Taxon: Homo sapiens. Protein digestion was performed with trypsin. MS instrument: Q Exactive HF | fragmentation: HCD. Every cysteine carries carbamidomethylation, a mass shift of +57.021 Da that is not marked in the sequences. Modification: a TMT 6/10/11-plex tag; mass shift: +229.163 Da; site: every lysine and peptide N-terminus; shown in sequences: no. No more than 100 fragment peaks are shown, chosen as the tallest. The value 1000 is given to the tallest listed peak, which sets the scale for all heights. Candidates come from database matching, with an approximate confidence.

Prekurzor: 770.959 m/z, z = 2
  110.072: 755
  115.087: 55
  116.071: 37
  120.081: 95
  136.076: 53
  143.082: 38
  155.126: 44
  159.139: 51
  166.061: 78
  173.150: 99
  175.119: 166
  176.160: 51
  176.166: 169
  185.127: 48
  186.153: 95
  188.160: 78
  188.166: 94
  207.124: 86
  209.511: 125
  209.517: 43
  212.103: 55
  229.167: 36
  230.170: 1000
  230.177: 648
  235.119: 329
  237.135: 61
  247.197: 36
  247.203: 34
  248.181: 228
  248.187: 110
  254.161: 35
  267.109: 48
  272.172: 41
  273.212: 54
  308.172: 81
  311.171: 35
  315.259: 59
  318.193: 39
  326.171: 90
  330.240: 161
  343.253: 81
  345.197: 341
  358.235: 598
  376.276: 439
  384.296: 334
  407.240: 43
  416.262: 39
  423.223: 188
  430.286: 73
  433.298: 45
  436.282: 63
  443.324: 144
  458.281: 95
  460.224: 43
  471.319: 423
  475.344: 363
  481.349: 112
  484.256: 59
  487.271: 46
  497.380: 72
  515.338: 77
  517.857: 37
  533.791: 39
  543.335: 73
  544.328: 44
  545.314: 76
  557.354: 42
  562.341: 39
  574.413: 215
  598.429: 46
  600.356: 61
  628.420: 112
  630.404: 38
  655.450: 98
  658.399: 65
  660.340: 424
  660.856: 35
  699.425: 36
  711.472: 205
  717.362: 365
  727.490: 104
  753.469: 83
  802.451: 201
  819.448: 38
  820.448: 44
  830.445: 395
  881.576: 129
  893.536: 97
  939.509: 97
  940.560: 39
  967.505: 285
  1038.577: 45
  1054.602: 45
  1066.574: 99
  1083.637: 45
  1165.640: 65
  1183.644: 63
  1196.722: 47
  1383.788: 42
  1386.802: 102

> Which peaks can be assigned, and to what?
[(376.276, "y1 +K"), (475.344, "y2 +V"), (574.413, "y3 +V"), (711.472, "y4 +H"), (881.576, "y6 +GI"), (1083.637, "y8 +SD"), (1196.722, "y9 +L"), (345.197, "b1 +D"), (458.281, "b2 +L"), (545.314, "b3 +S"), (660.340, "b4 +D"), (717.362, "b5 +G"), (830.445, "b6 +I"), (967.505, "b7 +H"), (484.256, "b7^2+"), (1066.574, "b8 +V"), (533.791, "b8^2+"), (1165.640, "b9 +V"), (430.286, "a2"), (802.451, "a6"), (939.509, "a7"), (1038.577, "a8"), (308.172, "int(GIH)"), (407.240, "int(GIHV)"), (110.072, "imm(H)"), (230.170, "whole tag")]

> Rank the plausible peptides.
{"DLSDGIHVVK": 0.99}